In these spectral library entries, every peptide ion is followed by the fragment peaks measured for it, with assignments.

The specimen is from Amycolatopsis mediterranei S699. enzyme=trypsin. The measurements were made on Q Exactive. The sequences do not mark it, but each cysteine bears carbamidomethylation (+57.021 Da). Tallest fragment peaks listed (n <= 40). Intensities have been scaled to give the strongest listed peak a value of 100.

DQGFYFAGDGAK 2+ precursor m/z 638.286
```
Mz 88.040, rel 11, id a1
Mz 110.072, rel 14
Mz 115.015, rel 9
Mz 120.081, rel 30, id imm(F)
Mz 129.065, rel 11, id internal AG
Mz 129.102, rel 18, id y1-18
Mz 130.086, rel 9, id y1-17
Mz 131.081, rel 11
Mz 133.061, rel 95
Mz 136.076, rel 39, id imm(Y)
Mz 143.117, rel 10
Mz 147.113, rel 12, id y1
Mz 159.076, rel 33
Mz 171.113, rel 12
Mz 175.119, rel 30
Mz 178.053, rel 17
Mz 187.070, rel 9
Mz 209.054, rel 10
Mz 210.024, rel 13
Mz 226.082, rel 16, id b2-18
Mz 227.065, rel 36, id b2-17
Mz 244.093, rel 100, id b2
Mz 268.129, rel 18
Mz 275.170, rel 42, id y3
Mz 284.087, rel 36, id b3-17
Mz 301.114, rel 85, id b3
Mz 368.169, rel 33
Mz 420.188, rel 10
Mz 447.217, rel 41, id y5
Mz 518.257, rel 45, id y6
Mz 665.328, rel 69, id y7
Mz 746.405, rel 27
Mz 777.423, rel 15
Mz 828.385, rel 100, id y8
Mz 847.442, rel 41
Mz 878.460, rel 15
Mz 975.458, rel 10, id y9
Mz 991.558, rel 14
Mz 1003.536, rel 12
Mz 1032.476, rel 100, id y10
```
Confidence in the match: 0.99

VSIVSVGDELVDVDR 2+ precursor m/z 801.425
```
Mz 119.181, rel 5
Mz 120.081, rel 6
Mz 124.458, rel 5
Mz 159.112, rel 7, id a2
Mz 173.128, rel 5, id internal SI-28
Mz 175.119, rel 30, id y1
Mz 185.164, rel 9
Mz 187.108, rel 19, id b2
Mz 201.123, rel 9, id internal SI
Mz 282.181, rel 59, id b3-18
Mz 300.192, rel 25, id b3
Mz 337.186, rel 6
Mz 371.264, rel 6
Mz 389.214, rel 19, id y3
Mz 450.271, rel 22
Mz 468.287, rel 6, id b5-18
Mz 504.242, rel 6, id y4
Mz 782.408, rel 7
Mz 845.432, rel 9, id y7
Mz 846.432, rel 10
Mz 960.467, rel 9, id y8
Mz 1017.478, rel 59, id y9
Mz 1018.486, rel 77
Mz 1116.544, rel 7, id y10
Mz 1117.558, rel 34
Mz 1203.588, rel 33, id y11
Mz 1204.587, rel 100
Mz 1303.659, rel 37
```
Confidence in the match: 0.99

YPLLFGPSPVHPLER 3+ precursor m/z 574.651
```
Mz 120.081, rel 18, id imm(F)
Mz 131.259, rel 11
Mz 136.075, rel 37, id imm(Y)
Mz 175.119, rel 19, id y1
Mz 178.053, rel 22
Mz 183.148, rel 16, id internal PL-28
Mz 211.145, rel 40, id internal PL
Mz 233.127, rel 21, id a2
Mz 233.167, rel 12
Mz 261.123, rel 19, id b2
Mz 324.226, rel 16, id internal PLL
Mz 374.202, rel 12, id b3
Mz 424.241, rel 22, id y7^2+
Mz 514.297, rel 100, id y4
Mz 515.293, rel 16
Mz 516.281, rel 13, id y9^2+
Mz 544.797, rel 69, id y10^2+
Mz 618.326, rel 19, id y11^2+
Mz 651.351, rel 37, id y5
Mz 674.866, rel 13, id y12^2+
Mz 847.471, rel 49, id y7
```
Confidence in the match: 0.99

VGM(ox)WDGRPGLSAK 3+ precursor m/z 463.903
```
Mz 102.055, rel 8
Mz 110.072, rel 12
Mz 124.039, rel 8
Mz 129.102, rel 34, id a2
Mz 130.086, rel 11, id y1-17
Mz 141.065, rel 8
Mz 144.080, rel 11
Mz 147.113, rel 17, id y1
Mz 157.097, rel 10, id b2
Mz 157.133, rel 19
Mz 159.091, rel 7, id imm(W)
Mz 175.119, rel 20
Mz 185.128, rel 10
Mz 201.123, rel 4, id y2-17
Mz 205.064, rel 7
Mz 224.970, rel 12
Mz 254.150, rel 6
Mz 297.191, rel 11
Mz 319.703, rel 21
Mz 325.185, rel 11
Mz 355.221, rel 35
Mz 362.246, rel 16
Mz 385.255, rel 27
Mz 393.236, rel 13, id y8^2+
Mz 397.766, rel 32
Mz 402.757, rel 7
Mz 411.763, rel 100
Mz 450.747, rel 8, id y9^2+
Mz 498.338, rel 23
Mz 508.321, rel 11
Mz 543.788, rel 20, id y10^2+
Mz 572.336, rel 10, id y6
Mz 583.296, rel 8
Mz 613.817, rel 38, id y12-64^2+
Mz 638.395, rel 33
Mz 645.814, rel 24, id y12^2+
Mz 709.435, rel 24
Mz 785.455, rel 9, id y8
Mz 900.489, rel 4, id y9
Mz 1086.555, rel 10, id y10
```
Confidence in the match: 0.99